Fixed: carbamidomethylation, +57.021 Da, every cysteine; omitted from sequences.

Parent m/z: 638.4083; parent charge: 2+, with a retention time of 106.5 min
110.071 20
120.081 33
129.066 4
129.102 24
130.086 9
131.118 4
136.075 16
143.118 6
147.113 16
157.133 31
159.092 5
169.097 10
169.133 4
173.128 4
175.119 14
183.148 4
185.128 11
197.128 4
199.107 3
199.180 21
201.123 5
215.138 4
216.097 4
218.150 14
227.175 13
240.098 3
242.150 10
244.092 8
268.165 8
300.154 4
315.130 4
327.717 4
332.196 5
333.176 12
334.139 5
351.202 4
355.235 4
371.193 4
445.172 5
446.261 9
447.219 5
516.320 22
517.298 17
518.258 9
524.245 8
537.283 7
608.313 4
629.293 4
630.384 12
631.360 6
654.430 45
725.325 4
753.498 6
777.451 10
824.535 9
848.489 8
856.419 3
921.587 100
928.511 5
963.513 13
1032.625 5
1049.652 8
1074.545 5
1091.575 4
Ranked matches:
* ILQPAVPVAVLR (99%)
Chemical formula: C60H106N16O14
Error: -4.2 ppm
Intensity explained: 34%
Bond coverage: 6 of 11
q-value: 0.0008
Protein: F-box/LRR-repeat protein 8 (Fbxl8, Q8CIG9)
Location: 270-281
Taxon: Mus musculus
Precursor neutral mass: 1274.802 Da
Identified fragments: 175.119 y1, 199.180 a2, 227.175 b2, 268.165 internal PAV, 327.717 y6(2+), 355.235 b3, 654.430 y6, 753.498 y7, 824.535 y8, 921.587 y9, 1032.625 y10-NH3, 1049.652 y10
Probably co-isolated: ALQDAFLAIDAK/2 at m/z 638.35, with 147.113 y1, 185.128 b2, 218.150 y2, 333.176 y3, 446.261 y4, 517.298 y5, 630.384 y6, 777.451 y7, 848.489 y8, 963.513 y9, 1091.575 y10

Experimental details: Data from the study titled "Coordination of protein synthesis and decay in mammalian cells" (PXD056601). The sample was taken from Mus musculus. The digesting enzyme was trypsin. Fragmentation by HCD; spectra measured on Orbitrap Exploris 480.